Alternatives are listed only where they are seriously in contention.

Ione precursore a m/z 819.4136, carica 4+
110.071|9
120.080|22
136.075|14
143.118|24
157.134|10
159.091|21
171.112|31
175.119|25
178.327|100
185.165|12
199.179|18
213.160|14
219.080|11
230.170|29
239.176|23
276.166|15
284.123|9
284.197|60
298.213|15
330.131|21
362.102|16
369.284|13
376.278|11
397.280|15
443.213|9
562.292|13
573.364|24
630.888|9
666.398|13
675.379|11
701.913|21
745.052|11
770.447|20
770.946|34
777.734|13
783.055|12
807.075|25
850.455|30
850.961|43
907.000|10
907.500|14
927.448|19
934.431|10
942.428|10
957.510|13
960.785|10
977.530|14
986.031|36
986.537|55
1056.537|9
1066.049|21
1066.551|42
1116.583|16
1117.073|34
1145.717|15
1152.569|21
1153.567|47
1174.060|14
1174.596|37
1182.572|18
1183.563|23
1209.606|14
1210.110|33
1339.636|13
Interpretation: VAILVDDMADTC(+57.02)GTIC(+57.02)HAADK(+229.16)LLSAGATR (secure, 99%)
Modified residues: carbamidomethylation on C12, carbamidomethylation on C16 and a TMT 6/10/11-plex tag on K21
Molecular formula: C134[13C]4H233N38[15N]O46S3
Mass error: -3.2 ppm
Explained intensity: 57%
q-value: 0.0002
Taxon: Homo sapiens
Residues whose order the peaks leave open: V1-A2, V5-M8, A19-D20, K21-L22, S24-A27
Peaks accounted for:
110.071: immonium H
143.118: a2
171.112: b2
175.119: y1
230.170: whole tag
276.166: y2
284.197: b3
298.213: int. AIL
330.131: int. VDD
362.102: int. DDM
369.284: a4
397.280: b4
443.213: int. LVDD
562.292: y6
573.364: y9²⁺
666.398: y11²⁺
675.379: y7
701.913: y12²⁺
770.447: y13²⁺
770.946: y13²⁺ M+1
783.055: y20³⁺
850.455: y14²⁺
850.961: y14²⁺ M+1
907.000: y15²⁺
907.500: y15²⁺ M+1
957.510: y16²⁺
977.530: y17-NH3²⁺
986.031: y17²⁺
986.537: y17²⁺ M+1
1066.049: y18²⁺
1066.551: y18²⁺ M+1
1116.583: y19²⁺
1145.717: y9
1209.606: y21²⁺
1210.110: y21²⁺ M+1

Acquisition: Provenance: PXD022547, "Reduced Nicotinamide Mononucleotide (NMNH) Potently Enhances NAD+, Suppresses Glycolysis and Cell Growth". The sample originates from Homo sapiens. Conditions of this sample: material: cultured cells. Cleaved with trypsin. Instrument: Orbitrap Fusion Lumos (fragmentation by HCD).